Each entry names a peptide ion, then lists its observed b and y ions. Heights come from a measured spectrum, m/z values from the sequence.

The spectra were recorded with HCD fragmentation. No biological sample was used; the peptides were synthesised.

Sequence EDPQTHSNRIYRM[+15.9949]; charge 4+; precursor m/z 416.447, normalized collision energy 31
166.05 <0.24>(y1) 245.08 <0.03>(b2)
322.15 <0.07>(y2) 364.85 <0.07>(y8+++)
398.53 <0.17>(y9+++) 434.73 <0.04>(y6++)
441.22 <0.08>(y10+++) 473.57 <1.00>(y11+++)
478.24 <0.38>(y7++) 546.77 <0.31>(y8++)
597.30 <0.70>(y9++) 598.30 <0.16>(y4)
661.33 <0.42>(y10++)

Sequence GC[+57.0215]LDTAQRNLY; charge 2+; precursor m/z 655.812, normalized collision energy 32
182.08 <0.12>(y1) 218.06 <1.00>(b2)
295.17 <0.05>(y2) 331.14 <0.09>(b3)
409.21 <0.01>(y3) 433.23 <0.01>(y7++)
446.17 <0.06>(b4) 451.71 <0.02>(b8++)
508.73 <0.03>(b9++) 547.22 <0.03>(b5)
565.31 <0.21>(y4) 618.26 <0.02>(b6)
693.37 <0.25>(y5) 764.40 <0.34>(y6)
865.45 <0.52>(y7) 902.41 <0.07>(b8)
980.48 <0.69>(y8) 1016.46 <0.18>(b9)
1093.56 <0.41>(y9) 1129.54 <0.03>(b10)

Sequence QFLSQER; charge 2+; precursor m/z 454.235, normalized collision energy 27
175.12 <0.10>(y1) 260.13 <0.02>(y4++)
276.13 <0.06>(b2) 304.16 <0.12>(y2)
316.67 <0.10>(y5++) 389.22 <0.03>(b3)
390.21 <0.01>(y6++) 432.22 <0.21>(y3)
519.25 <1.00>(y4) 632.34 <0.70>(y5)
779.40 <0.10>(y6)

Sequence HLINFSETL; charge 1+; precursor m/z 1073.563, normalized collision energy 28
251.15 <1.00>(b2) 364.23 <0.96>(b3)
478.28 <0.62>(b4) 625.35 <0.79>(b5)
712.38 <0.26>(b6) 823.42 <0.27>(y7)
841.42 <0.92>(b7) 942.47 <0.68>(b8)

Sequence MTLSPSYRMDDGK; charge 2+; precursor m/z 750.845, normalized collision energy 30
147.11 <0.09>(y1) 204.13 <0.27>(y2)
233.10 <0.27>(b2) 319.16 <0.16>(y3)
346.18 <0.07>(b3) 433.21 <0.13>(b4)
534.74 <0.37>(y9++) 578.26 <0.30>(y10++)
634.80 <0.23>(y11++) 685.32 <0.13>(y12++)
971.43 <0.07>(y8) 1068.48 <1.00>(y9)
1155.51 <0.47>(y10) 1182.53 <0.11>(b10)
1268.59 <0.18>(y11) 1297.56 <0.16>(b11)
1354.58 <0.03>(b12)